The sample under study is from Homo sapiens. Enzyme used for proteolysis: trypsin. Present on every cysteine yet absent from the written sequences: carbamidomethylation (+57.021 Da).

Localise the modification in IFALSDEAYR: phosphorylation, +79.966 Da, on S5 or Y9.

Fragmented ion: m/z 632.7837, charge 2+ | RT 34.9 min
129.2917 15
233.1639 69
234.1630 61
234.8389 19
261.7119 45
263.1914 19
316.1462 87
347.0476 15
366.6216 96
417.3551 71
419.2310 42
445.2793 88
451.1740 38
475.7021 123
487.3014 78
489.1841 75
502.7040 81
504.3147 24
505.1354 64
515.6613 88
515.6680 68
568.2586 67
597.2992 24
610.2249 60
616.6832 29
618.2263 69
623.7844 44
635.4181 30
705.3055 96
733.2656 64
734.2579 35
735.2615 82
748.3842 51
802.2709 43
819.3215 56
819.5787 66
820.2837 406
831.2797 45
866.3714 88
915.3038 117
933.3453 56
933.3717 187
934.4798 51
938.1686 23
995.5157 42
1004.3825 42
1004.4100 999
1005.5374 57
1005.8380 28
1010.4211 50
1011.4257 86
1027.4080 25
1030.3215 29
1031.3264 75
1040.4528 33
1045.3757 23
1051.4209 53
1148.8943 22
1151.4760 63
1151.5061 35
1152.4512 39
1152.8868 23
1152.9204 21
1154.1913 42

IFALSDEAY(ph)R, with Y9 as the site. The modification must be on Y9, not on S5, to fit y3 at 489.1841 and y4 at 618.2263.

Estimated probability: 99%
What each peak is:
a2 233.1639
int. FALS 419.2310
b4 445.2793
y3 489.1841
y8²⁺ 502.7040
y4 618.2263
precursor-H2O²⁺ 623.7844
y6-H2O 802.2709
y6 820.2837
y7 933.3717
y8 1004.4100
y9 1151.4760